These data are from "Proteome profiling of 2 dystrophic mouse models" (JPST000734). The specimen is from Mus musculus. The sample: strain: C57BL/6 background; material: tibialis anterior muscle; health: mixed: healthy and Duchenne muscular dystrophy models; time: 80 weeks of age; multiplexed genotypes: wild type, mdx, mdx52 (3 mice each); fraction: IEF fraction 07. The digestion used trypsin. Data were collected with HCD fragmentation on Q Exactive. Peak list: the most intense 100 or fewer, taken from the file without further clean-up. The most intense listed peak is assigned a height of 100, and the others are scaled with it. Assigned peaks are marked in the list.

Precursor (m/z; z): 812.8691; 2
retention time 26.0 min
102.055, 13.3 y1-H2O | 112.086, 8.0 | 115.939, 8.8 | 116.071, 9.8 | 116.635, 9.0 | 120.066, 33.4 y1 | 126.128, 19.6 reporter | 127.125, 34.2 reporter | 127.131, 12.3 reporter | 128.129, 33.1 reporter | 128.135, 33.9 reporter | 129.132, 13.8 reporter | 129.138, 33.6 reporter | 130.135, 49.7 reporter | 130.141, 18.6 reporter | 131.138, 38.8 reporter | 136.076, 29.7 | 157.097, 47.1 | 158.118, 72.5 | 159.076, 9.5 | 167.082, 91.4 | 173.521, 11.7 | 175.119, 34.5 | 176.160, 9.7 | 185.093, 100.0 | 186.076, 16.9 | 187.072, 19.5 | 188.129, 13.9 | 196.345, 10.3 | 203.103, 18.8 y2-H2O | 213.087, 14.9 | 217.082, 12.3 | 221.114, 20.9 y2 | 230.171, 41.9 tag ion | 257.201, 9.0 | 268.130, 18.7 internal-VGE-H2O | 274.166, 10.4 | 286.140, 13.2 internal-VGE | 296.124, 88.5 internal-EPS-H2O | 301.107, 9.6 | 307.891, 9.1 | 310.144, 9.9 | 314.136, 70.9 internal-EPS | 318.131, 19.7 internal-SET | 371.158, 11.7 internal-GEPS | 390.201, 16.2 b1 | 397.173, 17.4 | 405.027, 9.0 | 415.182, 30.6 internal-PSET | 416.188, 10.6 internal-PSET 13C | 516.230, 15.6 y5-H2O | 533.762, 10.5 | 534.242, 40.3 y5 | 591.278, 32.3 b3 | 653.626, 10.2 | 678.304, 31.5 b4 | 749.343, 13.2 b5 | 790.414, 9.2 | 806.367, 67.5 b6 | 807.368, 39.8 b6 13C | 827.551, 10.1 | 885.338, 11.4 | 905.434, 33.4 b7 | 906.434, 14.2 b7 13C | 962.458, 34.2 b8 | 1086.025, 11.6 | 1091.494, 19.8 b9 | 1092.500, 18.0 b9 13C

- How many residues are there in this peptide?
  Its length is 14 residues.

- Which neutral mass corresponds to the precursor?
  The m/z less the proton mass (1.00728), all multiplied by 2, is 1623.724 Da.

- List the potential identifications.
  1) (tmt)-C(cam)SNSAGVGEPSETT - 99%

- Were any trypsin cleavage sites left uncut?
  There are none.

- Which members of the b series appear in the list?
  b1, b3, b4, b5, b6, b7, b8 and b9.

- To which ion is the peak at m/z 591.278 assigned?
  Identity of m/z 591.278: b3 - the first 3 residues (CSN), charge 1+.